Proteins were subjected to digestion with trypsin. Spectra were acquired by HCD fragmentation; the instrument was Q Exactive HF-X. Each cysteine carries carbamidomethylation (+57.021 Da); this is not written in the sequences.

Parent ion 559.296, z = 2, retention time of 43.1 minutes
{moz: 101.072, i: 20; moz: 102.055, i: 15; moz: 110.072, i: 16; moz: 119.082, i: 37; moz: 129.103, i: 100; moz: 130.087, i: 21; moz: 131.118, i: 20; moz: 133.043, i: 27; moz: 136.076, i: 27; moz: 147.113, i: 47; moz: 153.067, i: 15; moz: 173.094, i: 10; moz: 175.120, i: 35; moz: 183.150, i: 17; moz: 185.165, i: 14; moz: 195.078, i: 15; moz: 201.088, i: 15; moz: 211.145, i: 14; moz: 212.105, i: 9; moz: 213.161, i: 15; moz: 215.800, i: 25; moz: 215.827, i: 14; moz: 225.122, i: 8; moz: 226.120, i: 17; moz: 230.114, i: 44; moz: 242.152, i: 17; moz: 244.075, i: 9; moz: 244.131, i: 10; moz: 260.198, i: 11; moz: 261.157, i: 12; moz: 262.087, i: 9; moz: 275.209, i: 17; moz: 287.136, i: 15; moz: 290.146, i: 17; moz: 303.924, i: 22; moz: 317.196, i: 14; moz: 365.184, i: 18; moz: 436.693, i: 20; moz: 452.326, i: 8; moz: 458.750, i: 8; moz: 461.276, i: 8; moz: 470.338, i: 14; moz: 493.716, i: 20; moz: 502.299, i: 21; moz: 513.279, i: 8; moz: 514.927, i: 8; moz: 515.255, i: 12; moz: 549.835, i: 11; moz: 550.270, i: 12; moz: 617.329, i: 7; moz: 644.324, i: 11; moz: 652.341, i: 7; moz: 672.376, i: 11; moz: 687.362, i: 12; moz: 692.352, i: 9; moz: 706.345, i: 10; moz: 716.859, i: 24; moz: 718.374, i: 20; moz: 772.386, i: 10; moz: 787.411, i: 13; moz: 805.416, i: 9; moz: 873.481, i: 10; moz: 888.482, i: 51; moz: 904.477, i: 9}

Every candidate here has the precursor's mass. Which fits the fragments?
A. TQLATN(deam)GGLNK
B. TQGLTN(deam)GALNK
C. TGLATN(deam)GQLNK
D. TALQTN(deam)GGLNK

(B)
Matched b and y ions per candidate: 4 for A, 8 for B, 3 for C and 3 for D.

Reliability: firm, 99%
Explained peaks:
- 147.11: y1
- 261.16: y2
- 502.30: y5
- 617.33: y6
- 718.37: y7
- 888.48: y9
- 230.11: b2
- 287.14: b3
- 129.10: y1-H2O
- 130.09: y1-NH3
- 244.13: y2-NH3
- 212.11: b2-H2O
- 242.15: int GAL
- 101.07: immonium Q